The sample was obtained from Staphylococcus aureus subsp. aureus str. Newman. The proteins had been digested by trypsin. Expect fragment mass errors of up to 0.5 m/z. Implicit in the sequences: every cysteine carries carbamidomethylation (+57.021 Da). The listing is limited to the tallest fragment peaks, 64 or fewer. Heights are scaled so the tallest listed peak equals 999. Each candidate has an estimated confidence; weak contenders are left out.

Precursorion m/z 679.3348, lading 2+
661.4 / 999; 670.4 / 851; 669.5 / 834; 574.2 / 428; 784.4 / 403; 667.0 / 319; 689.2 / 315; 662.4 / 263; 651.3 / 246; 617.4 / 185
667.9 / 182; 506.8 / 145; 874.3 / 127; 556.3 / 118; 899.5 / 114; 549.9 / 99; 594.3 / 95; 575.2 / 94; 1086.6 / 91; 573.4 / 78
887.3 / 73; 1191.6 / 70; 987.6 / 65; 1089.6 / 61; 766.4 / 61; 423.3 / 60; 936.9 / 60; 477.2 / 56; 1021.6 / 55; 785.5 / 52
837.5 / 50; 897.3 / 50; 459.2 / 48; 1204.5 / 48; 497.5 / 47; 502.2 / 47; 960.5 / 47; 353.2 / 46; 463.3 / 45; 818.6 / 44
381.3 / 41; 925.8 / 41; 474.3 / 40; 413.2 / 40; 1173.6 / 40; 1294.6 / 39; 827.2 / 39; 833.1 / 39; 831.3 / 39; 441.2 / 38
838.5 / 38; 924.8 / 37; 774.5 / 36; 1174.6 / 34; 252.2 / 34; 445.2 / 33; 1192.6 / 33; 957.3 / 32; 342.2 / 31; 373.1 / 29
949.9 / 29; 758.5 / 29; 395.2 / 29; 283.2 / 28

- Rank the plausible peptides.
  R(+10.01)YEDDGQLVSR(+10.01)
Est. probability: 99%
Other contenders: none

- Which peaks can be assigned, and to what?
  353.2 y3-H2O; 441.2 b3-H2O; 459.2 b3; 556.3 b4-H2O; 574.2 b4; 575.2 b4+i; 669.5 y6; 670.4 p-H2O^2; 689.2 b5; 766.4 y7-H2O; 784.4 y7; 785.5 y7+i; 874.3 b7; 899.5 y8; 987.6 b8; 1086.6 b9; 1191.6 y10; 1192.6 y10+i